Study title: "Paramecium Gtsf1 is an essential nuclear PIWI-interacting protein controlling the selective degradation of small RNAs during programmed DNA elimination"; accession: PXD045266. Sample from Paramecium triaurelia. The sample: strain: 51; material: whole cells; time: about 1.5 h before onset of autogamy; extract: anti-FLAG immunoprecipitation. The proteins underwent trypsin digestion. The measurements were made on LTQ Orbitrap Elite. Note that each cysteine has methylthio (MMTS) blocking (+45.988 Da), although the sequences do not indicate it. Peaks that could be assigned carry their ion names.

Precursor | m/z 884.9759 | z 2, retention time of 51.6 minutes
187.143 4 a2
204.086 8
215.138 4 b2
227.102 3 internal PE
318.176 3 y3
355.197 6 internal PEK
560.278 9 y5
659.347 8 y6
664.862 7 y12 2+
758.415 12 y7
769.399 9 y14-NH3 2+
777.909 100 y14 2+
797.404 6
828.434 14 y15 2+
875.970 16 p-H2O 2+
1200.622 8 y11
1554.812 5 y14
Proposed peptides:
1. ITPEKDDLVVVNQNGK	firm
Mods: none
Monoisotopic mass: 1767.9367 Da
Precursor error: +0.3 ppm
Cleavages seen: 8 of 15
Measured neutral mass: 1767.937 Da
Order taken from the database: P3-E4, D6-V9, N12-Q13, N14-K16